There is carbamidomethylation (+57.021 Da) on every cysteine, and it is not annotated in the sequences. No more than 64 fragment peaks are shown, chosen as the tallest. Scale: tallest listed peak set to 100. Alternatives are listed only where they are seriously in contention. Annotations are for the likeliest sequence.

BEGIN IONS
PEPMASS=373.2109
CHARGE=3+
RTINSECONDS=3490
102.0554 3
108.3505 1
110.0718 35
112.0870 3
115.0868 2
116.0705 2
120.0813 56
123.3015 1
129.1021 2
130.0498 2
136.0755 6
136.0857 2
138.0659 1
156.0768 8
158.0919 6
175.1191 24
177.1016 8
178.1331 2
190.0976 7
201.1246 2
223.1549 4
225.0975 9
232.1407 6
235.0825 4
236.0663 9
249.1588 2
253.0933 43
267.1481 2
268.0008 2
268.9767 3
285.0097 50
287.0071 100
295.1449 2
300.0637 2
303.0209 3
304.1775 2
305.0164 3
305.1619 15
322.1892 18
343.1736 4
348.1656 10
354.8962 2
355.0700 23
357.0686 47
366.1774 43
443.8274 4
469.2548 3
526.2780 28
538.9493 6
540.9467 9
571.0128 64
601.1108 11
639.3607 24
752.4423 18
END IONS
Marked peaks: y1 +R = 175.1191, y2 +F = 322.1892, y3 +F = 469.2548, y4 +G = 526.2780, y5 +L = 639.3607, y6 +I = 752.4423, b3 +LDH = 366.1774, y1-NH3 = 158.0919, y2-H2O = 304.1775, y2-NH3 = 305.1619, b3-H2O = 348.1656, a2 = 201.1246, immonium H = 110.0718, immonium R-NH3 = 112.0870, immonium F = 120.0813
Candidate: LDHILGFFR, probability 99%
Modified residues: none
Calculated mass: 1116.6080 Da
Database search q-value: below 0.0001
Neutral mass: 1116.611 Da
Order not fixed by the main ion series: L1-H3

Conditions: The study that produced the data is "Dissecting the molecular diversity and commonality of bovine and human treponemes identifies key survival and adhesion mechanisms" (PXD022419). Recorded for this sample: material: cell pellet. The sample was digested using trypsin. Spectra from Q Exactive.